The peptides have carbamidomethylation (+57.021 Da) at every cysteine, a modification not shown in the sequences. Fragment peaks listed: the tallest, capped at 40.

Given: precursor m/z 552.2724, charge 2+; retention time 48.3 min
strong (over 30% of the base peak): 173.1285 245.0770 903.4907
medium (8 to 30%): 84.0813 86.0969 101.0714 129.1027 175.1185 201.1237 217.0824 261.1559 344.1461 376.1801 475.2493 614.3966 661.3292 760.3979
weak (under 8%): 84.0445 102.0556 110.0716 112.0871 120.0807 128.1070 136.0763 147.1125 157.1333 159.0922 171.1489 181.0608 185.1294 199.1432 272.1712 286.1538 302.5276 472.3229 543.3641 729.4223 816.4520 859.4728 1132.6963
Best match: DEVVWVDGGK
Reliability: near certain, 99%
Formula: C49H74N12O17
Precursor mass error: +0.7 ppm
Explained intensity: 38%
Bond coverage: 7 of 9
Neutral mass: 1102.530 Da
Annotation: y1 147.1125; y3 261.1559; y4 376.1801; y5 475.2493; y6 661.3292; y7 760.3979; y8 859.4728; b2 245.0770; b3 344.1461; y1-H2O 129.1027; a2 217.0824; immonium E-H2O 84.0445; immonium K-NH3 84.0813; immonium E 102.0556; immonium W 159.0922

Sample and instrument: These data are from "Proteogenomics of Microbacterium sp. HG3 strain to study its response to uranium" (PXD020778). Material from Microbacterium sp. was analysed. The sample: strain: HG3. Peptides were generated by digestion with trypsin. Measurements were performed with Q Exactive HF as the instrument.